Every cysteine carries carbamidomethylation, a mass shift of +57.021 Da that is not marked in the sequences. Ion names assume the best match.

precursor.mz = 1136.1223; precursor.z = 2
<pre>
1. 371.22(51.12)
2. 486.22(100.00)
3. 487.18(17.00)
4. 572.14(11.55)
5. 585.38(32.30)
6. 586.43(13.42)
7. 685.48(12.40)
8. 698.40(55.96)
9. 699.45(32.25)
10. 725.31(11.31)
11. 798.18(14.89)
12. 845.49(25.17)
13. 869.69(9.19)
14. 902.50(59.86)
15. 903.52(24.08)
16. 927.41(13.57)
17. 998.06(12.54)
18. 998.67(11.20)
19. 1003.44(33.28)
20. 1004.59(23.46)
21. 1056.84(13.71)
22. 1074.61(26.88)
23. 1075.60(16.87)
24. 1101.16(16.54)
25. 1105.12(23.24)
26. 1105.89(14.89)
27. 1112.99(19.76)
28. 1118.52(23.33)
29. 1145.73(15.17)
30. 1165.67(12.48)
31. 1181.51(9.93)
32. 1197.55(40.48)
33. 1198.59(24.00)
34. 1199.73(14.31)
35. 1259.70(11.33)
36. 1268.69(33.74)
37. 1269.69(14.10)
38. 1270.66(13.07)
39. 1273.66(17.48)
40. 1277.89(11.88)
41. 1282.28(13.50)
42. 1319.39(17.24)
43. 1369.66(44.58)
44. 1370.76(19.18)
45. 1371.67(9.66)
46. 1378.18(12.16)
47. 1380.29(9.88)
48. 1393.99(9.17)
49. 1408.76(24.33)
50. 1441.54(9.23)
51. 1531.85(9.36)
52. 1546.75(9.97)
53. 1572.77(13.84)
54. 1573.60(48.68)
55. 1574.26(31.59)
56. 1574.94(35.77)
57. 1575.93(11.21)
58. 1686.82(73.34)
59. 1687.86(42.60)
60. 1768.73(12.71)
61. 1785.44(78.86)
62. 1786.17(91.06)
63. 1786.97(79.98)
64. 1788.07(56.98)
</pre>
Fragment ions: 486.22 -> y4 | 1786.17 -> b18 | 1786.97 -> b18 isotope | 1686.82 -> b17 | 902.50 -> y8 | 698.40 -> y6 | 371.22 -> y3 | 1573.60 -> b16 | 1369.66 -> b14 | 1687.86 -> b17 isotope | 1197.55 -> b12 | 1268.69 -> b13 | 1003.44 -> y9 | 585.38 -> y5 | 699.45 -> y6 isotope | 1074.61 -> y10 | 845.49 -> y7 | 1408.76 -> b15-H2O | 903.52 -> y8 isotope | 1198.59 -> b12 isotope | 1004.59 -> y9 isotope | 1370.76 -> b14 isotope | 1273.66 -> y12 | 487.18 -> y4 isotope | 1075.60 -> y10 isotope | 1145.73 -> y11 | 1269.69 -> b13 isotope | 927.41 -> b9 | 586.43 -> y5 isotope | 685.48 -> b7 | 572.14 -> b6 | 998.67 -> b10
Best candidate: (carb)-ATTAALLLEAQAATGFLVDPVR
Chance of being right: 0.90
Alternative assignments: none
Elemental formula: C101H167N27O32
Calculated monoisotopic mass: 2270.2270 Da
Precursor mass error: +1.3 ppm
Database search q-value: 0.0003
Source protein: Plectin (PLEC, Q15149)
Measured neutral mass: 2270.230 Da

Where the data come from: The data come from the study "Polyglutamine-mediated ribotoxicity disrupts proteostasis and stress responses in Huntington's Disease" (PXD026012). Species listed for the study: Homo sapiens and Mus musculus. The digesting enzyme was trypsin. Expect fragment mass errors of up to 0.5 m/z.